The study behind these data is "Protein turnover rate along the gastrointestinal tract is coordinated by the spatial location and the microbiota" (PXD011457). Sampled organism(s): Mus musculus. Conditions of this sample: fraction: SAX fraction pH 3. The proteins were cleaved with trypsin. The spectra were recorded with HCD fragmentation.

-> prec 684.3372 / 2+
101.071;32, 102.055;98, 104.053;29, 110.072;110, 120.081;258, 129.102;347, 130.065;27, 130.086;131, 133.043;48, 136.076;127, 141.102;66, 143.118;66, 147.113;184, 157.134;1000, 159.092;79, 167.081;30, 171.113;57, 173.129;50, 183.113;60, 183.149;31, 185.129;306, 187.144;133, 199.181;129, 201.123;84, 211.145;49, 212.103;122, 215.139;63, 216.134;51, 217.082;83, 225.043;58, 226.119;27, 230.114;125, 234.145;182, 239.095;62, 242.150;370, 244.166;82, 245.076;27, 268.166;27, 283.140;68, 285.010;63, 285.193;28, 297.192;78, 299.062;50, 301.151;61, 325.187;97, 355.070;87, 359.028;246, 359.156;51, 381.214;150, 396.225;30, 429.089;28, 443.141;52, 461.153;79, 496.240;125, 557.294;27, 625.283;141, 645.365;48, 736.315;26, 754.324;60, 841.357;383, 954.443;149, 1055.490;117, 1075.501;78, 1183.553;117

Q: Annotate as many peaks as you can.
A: 102.055 -> immonium E, 120.081 -> immonium F, 129.102 -> y1-H2O, 130.086 -> y1-NH3, 143.118 -> int(IG-CO), 147.113 -> y1, 157.134 -> a2, 171.113 -> int(IG), 173.129 -> int(IS-CO), 183.113 -> int(IS-H2O), 185.129 -> b2, 187.144 -> int(TI-CO), 201.123 -> int(IS), 212.103 -> int(GAT-H2O), 215.139 -> int(TI), 216.134 -> y2-H2O, 217.082 -> int(SE), 230.114 -> int(GAT), 234.145 -> y2, 242.150 -> b3, 245.076 -> int(ED), 381.214 -> y3, 396.225 -> b5-H2O, 461.153 -> int(SEED), 496.240 -> y4, 625.283 -> y5, 736.315 -> y6-H2O, 754.324 -> y6, 841.357 -> y7, 954.443 -> y8, 1055.490 -> y9, 1183.553 -> y11

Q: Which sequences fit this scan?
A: AIGATISEEDFSK
ID confidence: 0.99

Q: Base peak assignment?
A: m/z 157.134 corresponds to a2, i.e. the first 2 residues (AI), charge 1+, minus CO.

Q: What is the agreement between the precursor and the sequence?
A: The m/z calculates to 684.3381, so the error is -1.3 ppm.

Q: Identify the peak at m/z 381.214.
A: Ion: y3. m/z: 381.214. Corresponds to the last 3 residues (FSK), charge 1+.

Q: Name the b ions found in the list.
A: b2 and b3.